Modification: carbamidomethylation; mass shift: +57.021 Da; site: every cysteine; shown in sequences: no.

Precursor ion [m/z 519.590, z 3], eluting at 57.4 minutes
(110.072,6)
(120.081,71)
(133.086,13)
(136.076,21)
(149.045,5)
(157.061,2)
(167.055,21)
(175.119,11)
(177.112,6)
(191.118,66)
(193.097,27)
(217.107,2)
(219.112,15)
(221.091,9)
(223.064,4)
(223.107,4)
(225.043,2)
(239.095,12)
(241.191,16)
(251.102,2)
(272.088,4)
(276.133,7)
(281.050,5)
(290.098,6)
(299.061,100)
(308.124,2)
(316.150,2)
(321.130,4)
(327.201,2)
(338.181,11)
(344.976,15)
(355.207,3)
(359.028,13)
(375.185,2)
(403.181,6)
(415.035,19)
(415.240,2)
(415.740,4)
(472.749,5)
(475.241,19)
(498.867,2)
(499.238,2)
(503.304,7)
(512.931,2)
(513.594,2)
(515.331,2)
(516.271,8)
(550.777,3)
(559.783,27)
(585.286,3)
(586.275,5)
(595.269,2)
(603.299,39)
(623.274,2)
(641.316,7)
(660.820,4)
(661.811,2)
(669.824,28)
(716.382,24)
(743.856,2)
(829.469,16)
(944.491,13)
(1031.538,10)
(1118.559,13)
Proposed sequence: AFGYSSDLIQHYR
Estimated confidence: 99%
Runners-up: none in contention
PTMs: none | Elemental formula: C71H101N19O21 | Monoisotopic mass: 1555.7419 Da | Intensity explained: 64% | Protein: Zinc finger protein with KRAB and SCAN domains 5 (ZKSCAN5, Q9Y2L8) | Protein positions: 725-737 | Order taken from the database: A1-F2
What each peak is: H immonium at 110.072, F immonium at 120.081, Y immonium at 136.076, y1 at 175.119, a2 at 191.118, internal GY-CO at 193.097, b2 at 219.112, internal GY at 221.091, internal YS-CO at 223.107, internal YS at 251.102, internal SSD-H2O at 272.088, b3 at 276.133, internal SSD at 290.098, internal GYS at 308.124, internal SDL at 316.150, y2 at 338.181, internal SSDL at 403.181, y6++ at 415.240, y7++ at 472.749, y3 at 475.241, y8++ at 516.271, y9-H2O++ at 550.777, y9++ at 559.783, y4-H2O at 585.286, y4-NH3 at 586.275, y4 at 603.299, y10++ at 641.316, y11-H2O++ at 660.820, y11++ at 669.824, y5 at 716.382, y6 at 829.469, y7 at 944.491, y8 at 1031.538, y9 at 1118.559

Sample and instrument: The sample was taken from Homo sapiens. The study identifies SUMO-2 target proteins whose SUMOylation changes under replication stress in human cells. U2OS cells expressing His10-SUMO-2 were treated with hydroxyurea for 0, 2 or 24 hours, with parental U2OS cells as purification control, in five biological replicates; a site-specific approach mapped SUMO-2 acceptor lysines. Cleavage enzyme: trypsin. The experiment used HCD for fragmentation.